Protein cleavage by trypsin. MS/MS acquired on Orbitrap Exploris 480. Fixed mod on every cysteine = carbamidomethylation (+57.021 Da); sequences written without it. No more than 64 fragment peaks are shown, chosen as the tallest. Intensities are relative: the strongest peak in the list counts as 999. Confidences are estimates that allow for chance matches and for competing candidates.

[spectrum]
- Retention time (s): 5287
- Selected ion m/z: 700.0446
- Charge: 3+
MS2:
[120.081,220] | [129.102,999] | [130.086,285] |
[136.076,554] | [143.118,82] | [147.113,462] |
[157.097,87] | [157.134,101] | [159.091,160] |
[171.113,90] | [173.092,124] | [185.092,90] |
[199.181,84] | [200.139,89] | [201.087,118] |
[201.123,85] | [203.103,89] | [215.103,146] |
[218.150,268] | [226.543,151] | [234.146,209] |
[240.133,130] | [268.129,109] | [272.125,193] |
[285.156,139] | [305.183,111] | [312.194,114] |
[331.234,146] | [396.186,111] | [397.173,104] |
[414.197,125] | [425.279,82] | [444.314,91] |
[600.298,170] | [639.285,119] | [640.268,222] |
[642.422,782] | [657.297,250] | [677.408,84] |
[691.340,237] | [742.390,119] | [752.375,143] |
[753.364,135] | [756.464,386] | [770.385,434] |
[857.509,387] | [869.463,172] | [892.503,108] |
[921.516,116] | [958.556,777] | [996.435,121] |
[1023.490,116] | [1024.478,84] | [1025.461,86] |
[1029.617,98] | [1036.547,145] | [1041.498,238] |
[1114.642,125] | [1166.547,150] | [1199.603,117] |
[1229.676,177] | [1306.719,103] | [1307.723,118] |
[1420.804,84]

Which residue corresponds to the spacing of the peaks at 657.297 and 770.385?
The spacing comes out at 113.088. That corresponds to leucine or isoleucine (L/I), residue mass 113.084.

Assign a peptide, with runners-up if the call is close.
QGVEWGIVDGVTTNPTLIAK
Estimated confidence: high, 99%
Also possible: -

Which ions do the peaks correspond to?
y(1)-H2O 129.10 | y(1)-NH3 130.09 | int(GI-CO) 143.12 | y(1) 147.11 | int(GV) 157.10 | immonium W 159.09 | int(GI) 171.11 | int(TT-H2O) 185.09 | y(2)-H2O 200.14 | y(2)-NH3 201.12 | int(TT) 203.10 | int(VD) 215.10 | y(2) 218.15 | b(3)-NH3 268.13 | int(VDG) 272.13 | b(3) 285.16 | int(PTL) 312.19 | y(3) 331.23 | b(4)-H2O 396.19 | b(4)-NH3 397.17 | b(4) 414.20 | int(PTLI) 425.28 | y(4) 444.31 | b(6)-H2O 639.29 | b(6)-NH3 640.27 | y(6) 642.42 | b(6) 657.30 | a(7) 742.39 | b(7)-H2O 752.38 | b(7)-NH3 753.36 | y(7) 756.46 | b(7) 770.39 | y(8) 857.51 | b(8) 869.46 | y(9) 958.56 | b(10)-H2O 1023.49 | b(10)-NH3 1024.48 | b(10) 1041.50 | y(11) 1114.64 | y(12) 1229.68

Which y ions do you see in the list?
y1, y2, y3, y4, y6, y7, y8, y9, y11 and y12.